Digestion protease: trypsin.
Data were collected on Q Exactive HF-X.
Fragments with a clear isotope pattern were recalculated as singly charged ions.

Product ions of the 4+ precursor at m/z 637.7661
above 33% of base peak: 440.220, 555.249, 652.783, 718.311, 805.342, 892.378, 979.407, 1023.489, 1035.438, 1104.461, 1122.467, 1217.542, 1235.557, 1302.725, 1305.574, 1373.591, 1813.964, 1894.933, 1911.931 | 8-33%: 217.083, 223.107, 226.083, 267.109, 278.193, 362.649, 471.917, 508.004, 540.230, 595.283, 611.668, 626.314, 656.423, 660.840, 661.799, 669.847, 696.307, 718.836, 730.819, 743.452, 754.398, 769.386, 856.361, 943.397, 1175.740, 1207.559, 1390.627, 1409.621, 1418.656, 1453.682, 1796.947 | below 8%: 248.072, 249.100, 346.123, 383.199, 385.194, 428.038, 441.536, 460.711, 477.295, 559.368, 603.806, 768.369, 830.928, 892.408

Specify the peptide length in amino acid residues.
It contains 23 residues.

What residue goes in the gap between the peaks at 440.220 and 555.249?
The distance between the peaks is 115.029, which fits the residue mass of aspartate (D), 115.027.

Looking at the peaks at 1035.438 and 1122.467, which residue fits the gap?
Spacing 87.029 -> serine (S), residue mass 87.032.

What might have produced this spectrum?
HEAGR[+6.0201]S[+79.9663]PVDSLSSC[+57.0215]SSSYDGSDR[+6.0201]
Estimated probability: 99%

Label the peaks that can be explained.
[(383.199, "y3"), (440.220, "y4"), (555.249, "y5"), (718.311, "y6"), (805.342, "y7"), (892.378, "y8"), (979.407, "y9"), (267.109, "b2"), (362.649, "b6^2"), (460.711, "b8^2"), (1035.438, "b9"), (1122.467, "b10"), (1235.557, "b11"), (661.799, "b12^2"), (441.536, "b12^3"), (1409.621, "b13"), (249.100, "b2-H2O"), (626.314, "b6-H3PO4"), (1104.461, "b10-H2O"), (1217.542, "b11-H2O"), (1305.574, "b12-NH3"), (696.307, "b13-H2O^2"), (1207.559, "a11"), (248.072, "int. SC[+57.0215]")]

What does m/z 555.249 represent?
The signal at m/z 555.249 is annotated y5: the last 5 residues (DGSDR), charge 1+.

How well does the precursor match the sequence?
theoretical_mz=637.7666; error=-0.7 ppm.